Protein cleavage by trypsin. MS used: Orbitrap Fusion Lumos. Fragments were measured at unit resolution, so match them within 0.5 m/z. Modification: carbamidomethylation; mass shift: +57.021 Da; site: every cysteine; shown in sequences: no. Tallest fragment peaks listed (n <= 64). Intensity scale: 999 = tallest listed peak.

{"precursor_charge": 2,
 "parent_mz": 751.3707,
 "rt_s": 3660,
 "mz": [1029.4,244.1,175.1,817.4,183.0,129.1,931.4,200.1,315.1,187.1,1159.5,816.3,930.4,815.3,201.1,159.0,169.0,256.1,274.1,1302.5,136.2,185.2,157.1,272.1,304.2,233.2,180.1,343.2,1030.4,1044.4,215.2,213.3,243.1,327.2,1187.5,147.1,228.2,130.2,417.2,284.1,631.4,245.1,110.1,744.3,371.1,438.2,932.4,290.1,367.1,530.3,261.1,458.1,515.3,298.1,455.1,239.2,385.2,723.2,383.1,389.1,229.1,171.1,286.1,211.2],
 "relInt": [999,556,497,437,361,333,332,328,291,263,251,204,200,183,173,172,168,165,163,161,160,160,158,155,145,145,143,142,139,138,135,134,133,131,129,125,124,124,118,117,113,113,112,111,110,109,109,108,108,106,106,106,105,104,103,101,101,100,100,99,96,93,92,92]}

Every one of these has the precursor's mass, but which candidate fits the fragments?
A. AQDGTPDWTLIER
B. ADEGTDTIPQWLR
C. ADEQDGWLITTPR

The answer is AQDGTPDWTLIER, option A. Matching b and y ions: 13 for A, 2 for B and 4 for C.

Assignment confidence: 0.99
Matched peaks:
157.1	y1-H2O
159.0	W immonium
175.1	y1
183.0	b2-NH3
200.1	b2
286.1	y2-H2O
298.1	b3-NH3
304.2	y2
315.1	b3
417.2	y3
455.1	b5-H2O
515.3	y8 2+
530.3	y4
631.4	y5
817.4	y6
932.4	y7
1029.4	y8
1030.4	y8 M+1
1187.5	y10
1302.5	y11